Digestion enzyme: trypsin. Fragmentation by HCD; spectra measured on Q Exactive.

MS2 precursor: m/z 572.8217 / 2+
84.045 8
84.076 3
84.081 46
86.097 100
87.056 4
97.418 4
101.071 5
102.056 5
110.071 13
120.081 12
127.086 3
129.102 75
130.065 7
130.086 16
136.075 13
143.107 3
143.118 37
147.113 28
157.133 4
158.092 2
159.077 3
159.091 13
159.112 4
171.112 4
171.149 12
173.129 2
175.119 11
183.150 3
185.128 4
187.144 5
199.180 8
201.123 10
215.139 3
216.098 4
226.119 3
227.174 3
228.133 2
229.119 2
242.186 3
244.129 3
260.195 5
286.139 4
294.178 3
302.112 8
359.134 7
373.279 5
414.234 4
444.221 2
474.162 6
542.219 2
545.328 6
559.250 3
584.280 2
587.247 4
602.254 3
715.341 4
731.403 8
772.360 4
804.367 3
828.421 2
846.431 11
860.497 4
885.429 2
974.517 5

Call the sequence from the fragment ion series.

Precursor record: m/z 572.8217 | charge 2+ | neutral mass 1143.629 Da.

y series, read from the C-terminus, starting from water plus a proton (19.018):
y1 147.113: +128.095 = K
y2 260.195: +113.082 = L/I
y3 373.279: +113.084 = L/I
y5 545.328: +172.049 = a gap, perhaps D + G
y6 731.403: +186.075 = W
y7 846.431: +115.028 = D
y8 974.517: +128.086 = K
From the last y ion to the intact peptide (MH+): 170.12 = a gap, perhaps A + V, or G + L/I

b series | from N-terminus | start H+ (1.007):
b2 171.112: +170.105 = a gap, perhaps A + V, or G + L/I
b4 414.234: +243.122 = a gap, perhaps D + K, or R + S
b(n) 772.360: +358.126 = an unassigned stretch
(MH+ - H2O) less the final b ion: 354.27 = an unassigned stretch

The steps fix <gap 170.105>KDW<gap 172.049>LLK, where a mass stands for residues that they leave open. Read L as L or I.

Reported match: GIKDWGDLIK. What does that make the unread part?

- GI: calculated 170.106, observed 170.105
- GD: calculated 172.048, observed 172.049
Whole peptide: calculated 1143.629 Da, measured 1143.629.

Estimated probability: 0.99
Assigned peaks: 84.081 -> imm K-NH3 | 86.097 -> imm L/I | 129.102 -> y1-H2O | 130.086 -> y1-NH3 | 143.118 -> a2 | 147.113 -> y1 | 159.091 -> imm W | 171.112 -> b2 | 199.180 -> LI-CO internal | 201.123 -> DL-CO internal | 227.174 -> LI internal | 229.119 -> DL internal | 242.186 -> y2-H2O | 244.129 -> KD internal | 260.195 -> y2 | 286.139 -> GDL internal | 302.112 -> DW internal | 359.134 -> DWG internal | 373.279 -> y3 | 414.234 -> b4 | 474.162 -> DWGD internal | 545.328 -> y5 | 731.403 -> y6 | 772.360 -> b7 | 828.421 -> y7-H2O | 846.431 -> y7 | 974.517 -> y8